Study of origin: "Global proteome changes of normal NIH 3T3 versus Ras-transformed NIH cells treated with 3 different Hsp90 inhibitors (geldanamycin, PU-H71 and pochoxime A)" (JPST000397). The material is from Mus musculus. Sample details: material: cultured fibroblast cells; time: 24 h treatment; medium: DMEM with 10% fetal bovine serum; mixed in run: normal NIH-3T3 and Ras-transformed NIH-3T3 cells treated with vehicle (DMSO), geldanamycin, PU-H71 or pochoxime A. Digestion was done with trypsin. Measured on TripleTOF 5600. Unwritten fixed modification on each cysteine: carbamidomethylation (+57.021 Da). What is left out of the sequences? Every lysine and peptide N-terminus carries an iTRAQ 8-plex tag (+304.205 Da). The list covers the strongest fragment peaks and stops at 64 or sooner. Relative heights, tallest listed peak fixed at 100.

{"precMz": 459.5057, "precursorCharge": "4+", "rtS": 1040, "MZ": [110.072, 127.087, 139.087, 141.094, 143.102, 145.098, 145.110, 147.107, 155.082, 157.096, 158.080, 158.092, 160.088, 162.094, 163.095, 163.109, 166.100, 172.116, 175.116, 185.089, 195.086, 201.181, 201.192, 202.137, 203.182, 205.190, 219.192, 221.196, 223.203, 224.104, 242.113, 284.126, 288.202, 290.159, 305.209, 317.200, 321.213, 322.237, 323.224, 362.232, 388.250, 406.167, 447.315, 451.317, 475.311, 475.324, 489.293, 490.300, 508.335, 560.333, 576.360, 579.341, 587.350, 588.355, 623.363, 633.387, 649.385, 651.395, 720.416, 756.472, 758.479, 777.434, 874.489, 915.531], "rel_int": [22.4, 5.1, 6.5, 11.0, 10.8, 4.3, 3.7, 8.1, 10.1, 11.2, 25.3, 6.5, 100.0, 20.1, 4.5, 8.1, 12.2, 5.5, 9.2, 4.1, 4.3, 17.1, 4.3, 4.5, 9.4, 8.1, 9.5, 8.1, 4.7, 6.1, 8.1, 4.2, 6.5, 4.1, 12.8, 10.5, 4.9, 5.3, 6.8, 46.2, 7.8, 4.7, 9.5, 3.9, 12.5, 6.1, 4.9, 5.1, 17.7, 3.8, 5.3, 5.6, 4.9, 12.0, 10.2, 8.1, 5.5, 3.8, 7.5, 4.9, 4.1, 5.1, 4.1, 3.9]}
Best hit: GLTGSPGSPGPDGK
Reliability: 0.99
Could also be: none
PTMs: only the fixed ones
Elemental formula: C65[13C]14H131N21[15N]2O26
Intensity explained: 22%
From protein: Collagen alpha-1(I) chain (Col1a1, P11087)
Location: 528-541
Residues the ladder does not order: P6-G7, S8-P9, G10-P11
Peak labels: 305.209 -> tag ion, 362.232 -> b1, 447.315 -> a2, 451.317 -> y1, 475.324 -> b2, 508.335 -> y2, 576.360 -> b3, 623.363 -> y3, 633.387 -> b4, 720.416 -> b5, 777.434 -> y5, 874.489 -> b7